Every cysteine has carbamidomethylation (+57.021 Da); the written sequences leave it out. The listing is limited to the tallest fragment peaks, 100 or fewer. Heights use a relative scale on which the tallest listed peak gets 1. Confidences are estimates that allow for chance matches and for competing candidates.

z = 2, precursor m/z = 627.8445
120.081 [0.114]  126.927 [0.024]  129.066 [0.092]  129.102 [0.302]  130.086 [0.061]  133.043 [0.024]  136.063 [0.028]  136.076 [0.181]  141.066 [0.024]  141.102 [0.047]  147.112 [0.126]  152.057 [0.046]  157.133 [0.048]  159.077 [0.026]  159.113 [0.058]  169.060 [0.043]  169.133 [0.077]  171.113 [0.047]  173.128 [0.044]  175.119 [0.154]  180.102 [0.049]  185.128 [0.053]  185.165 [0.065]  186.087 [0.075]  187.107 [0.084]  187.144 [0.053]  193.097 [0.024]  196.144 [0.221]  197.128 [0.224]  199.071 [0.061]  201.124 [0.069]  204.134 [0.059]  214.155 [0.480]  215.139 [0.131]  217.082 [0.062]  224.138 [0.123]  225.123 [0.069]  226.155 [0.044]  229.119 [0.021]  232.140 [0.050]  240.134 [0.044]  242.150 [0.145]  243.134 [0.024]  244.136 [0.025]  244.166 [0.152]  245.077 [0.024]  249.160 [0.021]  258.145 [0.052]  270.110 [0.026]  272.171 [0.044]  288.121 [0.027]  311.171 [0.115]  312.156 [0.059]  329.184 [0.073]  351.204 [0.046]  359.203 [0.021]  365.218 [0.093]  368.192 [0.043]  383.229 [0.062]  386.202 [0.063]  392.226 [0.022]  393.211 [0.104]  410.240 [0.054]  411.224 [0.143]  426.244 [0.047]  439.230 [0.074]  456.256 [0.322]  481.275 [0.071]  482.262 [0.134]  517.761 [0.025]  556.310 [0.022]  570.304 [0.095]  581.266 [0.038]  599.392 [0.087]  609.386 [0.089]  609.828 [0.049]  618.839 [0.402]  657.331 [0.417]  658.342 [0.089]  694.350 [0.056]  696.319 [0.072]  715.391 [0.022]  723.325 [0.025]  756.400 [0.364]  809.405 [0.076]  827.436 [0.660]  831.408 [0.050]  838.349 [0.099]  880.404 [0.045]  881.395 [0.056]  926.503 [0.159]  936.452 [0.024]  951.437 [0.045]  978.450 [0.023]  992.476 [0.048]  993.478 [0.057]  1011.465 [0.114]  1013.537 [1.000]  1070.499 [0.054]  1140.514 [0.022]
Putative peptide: QISVAVSNPPSR
Certainty: 99%
Not ruled out: nothing close
Mods: none | Calculated monoisotopic mass: 1253.6728 Da | Mass error: +1.3 ppm | Backbone bonds with an ion: 9 of 11 | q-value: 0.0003 | Measured neutral mass: 1253.674 Da | Order taken from the database: Q1-I2, P10-S11
Fragment assignments: int(SV-CO) (159.113), int(VA) (171.113), int(IS-CO) (173.128), y1 (175.119), int(SV) (187.107), int(IS) (201.124), a2 (214.155), b2-H2O (224.138), b2-NH3 (225.123), int(SVA-H2O) (240.134), b2 (242.150), int(SVA) (258.145), b3-H2O (311.171), b3-NH3 (312.156), b3 (329.184), y3 (359.203), b4-H2O (410.240), b4-NH3 (411.224), y4-NH3 (439.230), y4 (456.256), b5-H2O (481.275), b5-NH3 (482.262), y5 (570.304), p-H2O++ (618.839), y6 (657.331), y7 (756.400), y8 (827.436), y9 (926.503), y10 (1013.537)

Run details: Peptides were produced with trypsin as the protease. The technique used to fragment the peptides was HCD.